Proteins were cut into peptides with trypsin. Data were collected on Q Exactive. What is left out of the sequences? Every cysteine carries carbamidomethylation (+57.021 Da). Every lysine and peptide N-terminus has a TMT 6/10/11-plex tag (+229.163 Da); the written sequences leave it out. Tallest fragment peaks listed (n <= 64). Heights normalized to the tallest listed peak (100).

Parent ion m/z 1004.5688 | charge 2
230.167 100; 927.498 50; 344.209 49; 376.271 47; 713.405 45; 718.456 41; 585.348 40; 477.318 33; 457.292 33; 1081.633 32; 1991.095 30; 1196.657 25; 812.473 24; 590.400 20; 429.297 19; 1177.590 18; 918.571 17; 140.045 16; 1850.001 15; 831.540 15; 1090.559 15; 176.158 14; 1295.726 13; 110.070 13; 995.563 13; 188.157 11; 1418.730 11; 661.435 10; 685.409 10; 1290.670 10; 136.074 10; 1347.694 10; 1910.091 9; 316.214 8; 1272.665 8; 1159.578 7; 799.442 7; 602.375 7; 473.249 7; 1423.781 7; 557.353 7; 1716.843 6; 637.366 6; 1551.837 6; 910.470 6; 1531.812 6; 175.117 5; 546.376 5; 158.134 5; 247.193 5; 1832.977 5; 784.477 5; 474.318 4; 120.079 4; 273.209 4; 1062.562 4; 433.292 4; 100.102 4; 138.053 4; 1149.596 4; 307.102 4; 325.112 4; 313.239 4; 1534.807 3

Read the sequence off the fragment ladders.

The neutral mass is 2007.123 Da for the 2+ precursor at m/z 1004.5688.

y series | from C-terminus | start H2O + H+ (19.018):
y1 376.271: +357.253 = K(+229.16)
y2 477.318: +101.047 = T
y3 590.400: +113.082 = L/I
y4 661.435: +71.035 = A
y5 718.456: +57.021 = G
y6 831.540: +113.084 = L/I
y7 918.571: +87.031 = S
y8 1081.633: +163.062 = Y
y9 1196.657: +115.024 = maybe D
y10 1295.726: +99.069 = V
y11 1423.781: +128.055 = Q
y12 1551.837: +128.056 = Q
From the final y ion to the whole peptide (MH+): 456.29 = maybe A + R, or L/I + N, or Q + V, after taking off the terminal +229.16; order not shown

b series | from N-terminus | start H+ (1.007):
b1 344.209: +343.202 = N with the terminal +229.16
b2 457.292: +113.083 = L/I
b3 585.348: +128.056 = Q
b4 713.405: +128.057 = Q
b5 812.473: +99.068 = V
b6 927.498: +115.025 = maybe D
b7 1090.559: +163.061 = Y
b8 1177.590: +87.031 = S
b9 1290.670: +113.080 = L/I
b10 1347.694: +57.024 = G
b11 1418.730: +71.036 = A
b12 1531.812: +113.082 = L/I
Going from the last b ion to the whole peptide (MH+ minus water): 458.31 = maybe K(+229.16) + T; order not shown

These steps get as far as NLQQV[115.025 Da]YSLGALTK, leaving the gaps open. Read L as L or I.

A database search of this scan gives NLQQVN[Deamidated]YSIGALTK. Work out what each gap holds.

Gap 115.025 -> N[Deamidated] (115.027)
Whole peptide: calculated 2007.141 Da, measured 2007.123.

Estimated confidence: 0.99
Fragment ions: 230.167: intact tag, 927.498: b6, 344.209: b1, 376.271: y1, 713.405: b4, 718.456: y5, 585.348: b3, 477.318: y2, 457.292: b2, 1081.633: y8, 1196.657: y9, 812.473: b5, 590.400: y3, 429.297: a2, 1177.590: b8, 918.571: y7, 831.540: y6, 1090.559: b7, 1295.726: y10, 995.563: prec-H2O++, 1418.730: b11, 661.435: y4, 685.409: a4, 1290.670: b9, 136.074: imm Y, 1347.694: b10, 316.214: a1, 1272.665: b9-H2O, 1159.578: b8-H2O, 1423.781: y11, 557.353: a3, 1551.837: y12, 910.470: b6-NH3, 1531.812: b12, 784.477: a5, 1062.562: a7, 1149.596: a8, 1534.807: y12-NH3